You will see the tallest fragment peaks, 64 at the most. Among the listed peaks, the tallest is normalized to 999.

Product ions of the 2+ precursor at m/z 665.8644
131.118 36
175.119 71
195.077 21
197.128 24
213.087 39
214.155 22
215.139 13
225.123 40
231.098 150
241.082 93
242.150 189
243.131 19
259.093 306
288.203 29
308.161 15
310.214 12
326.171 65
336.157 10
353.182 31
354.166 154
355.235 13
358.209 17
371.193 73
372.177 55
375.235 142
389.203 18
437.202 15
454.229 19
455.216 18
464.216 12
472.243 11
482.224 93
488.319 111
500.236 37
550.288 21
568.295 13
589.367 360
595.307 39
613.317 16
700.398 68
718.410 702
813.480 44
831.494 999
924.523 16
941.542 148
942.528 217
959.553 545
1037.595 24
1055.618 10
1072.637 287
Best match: EELQLETLSIR 0.99
Formula: C57H99N15O21; Monoisotopic mass: 1329.7140 Da; Precursor mass error: +0.2 ppm; Share of listed intensity explained: 92%; Backbone bonds with an ion: 9 of 10; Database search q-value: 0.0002; Precursor neutral mass: 1329.714 Da
Labelled peaks:
| m/z | ion |
|---|---|
| 831.494 | y7 |
| 718.410 | y6 |
| 959.553 | y8 |
| 589.367 | y5 |
| 259.093 | b2 |
| 1072.637 | y9 |
| 942.528 | y8-NH3 |
| 242.150 | int(LQ) |
| 354.166 | b3-H2O |
| 231.098 | a2 |
| 941.542 | y8-H2O |
| 375.235 | y3 |
| 488.319 | y4 |
| 241.082 | b2-H2O |
| 482.224 | b4-H2O |
| 371.193 | int(ELQ) |
| 175.119 | y1 |
| 700.398 | y6-H2O |
| 372.177 | b3 |
| 813.480 | y7-H2O |
| 595.307 | b5-H2O |
| 500.236 | b4 |
| 353.182 | int(ELQ-H2O) |
| 288.203 | y2 |
| 197.128 | int(TL-H2O) |
| 214.155 | int(LQ-CO) |
| 358.209 | y3-NH3 |
| 613.317 | b5 |
| 215.139 | int(TL) |
| 355.235 | int(LQL) |
| 472.243 | a4 |
| 1055.618 | y9-NH3 |

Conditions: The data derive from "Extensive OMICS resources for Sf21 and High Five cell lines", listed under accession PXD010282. The study's record names Spodoptera frugiperda and Trichoplusia ni. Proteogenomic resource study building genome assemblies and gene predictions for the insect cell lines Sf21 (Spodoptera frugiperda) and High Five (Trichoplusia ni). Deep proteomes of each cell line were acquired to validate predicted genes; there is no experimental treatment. Experimental condition: strain: High Five; material: cells; extract: tryptic peptides, high pH reversed-phase prefractionated; method: MaxQuant Andromeda peak list, HCD FTMS. Proteolysis: trypsin. These are deconvoluted peaks, so an ion of higher charge, the precursor included, can appear at its 1+ m/z.